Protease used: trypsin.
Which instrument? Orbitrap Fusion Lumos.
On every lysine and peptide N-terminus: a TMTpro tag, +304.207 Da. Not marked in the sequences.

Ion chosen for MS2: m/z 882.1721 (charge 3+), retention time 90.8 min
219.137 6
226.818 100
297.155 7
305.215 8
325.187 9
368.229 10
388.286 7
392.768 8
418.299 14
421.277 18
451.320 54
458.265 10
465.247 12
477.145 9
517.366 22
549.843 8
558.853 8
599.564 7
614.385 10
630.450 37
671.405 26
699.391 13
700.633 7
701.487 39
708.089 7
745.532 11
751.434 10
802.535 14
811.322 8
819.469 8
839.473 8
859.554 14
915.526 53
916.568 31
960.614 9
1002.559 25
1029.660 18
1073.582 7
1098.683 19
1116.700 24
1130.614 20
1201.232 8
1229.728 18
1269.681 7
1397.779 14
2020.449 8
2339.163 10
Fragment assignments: {"451.320": "y1 +K", "614.385": "y2 +Y", "671.405": "y3 +G", "915.526": "y5 +PF", "458.265": "y5^2+", "1002.559": "y6 +S", "1073.582": "y7 +A", "1130.614": "y8 +G", "1397.779": "y11 +PGL", "699.391": "y11^2+", "418.299": "b1 +L", "517.366": "b2 +V", "630.450": "b3 +I", "701.487": "b4 +A", "802.535": "b5 +T", "859.554": "b6 +G", "916.568": "b7 +G", "1029.660": "b8 +L", "1116.700": "b9 +S", "1098.683": "b9-H2O", "1229.728": "b10-H2O", "325.187": "int. PGLG", "305.215": "cleaved tag"}
Putative peptide: LVIATGGLSMPGLGASPFGYK
Match confidence: 0.99
Calculated monoisotopic mass: 2643.4955 Da | Backbone bonds with an ion: 17 of 20 | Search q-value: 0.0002 | Neutral mass: 2643.494 Da | Residues whose order the peaks leave open: P11-L13, P17-F18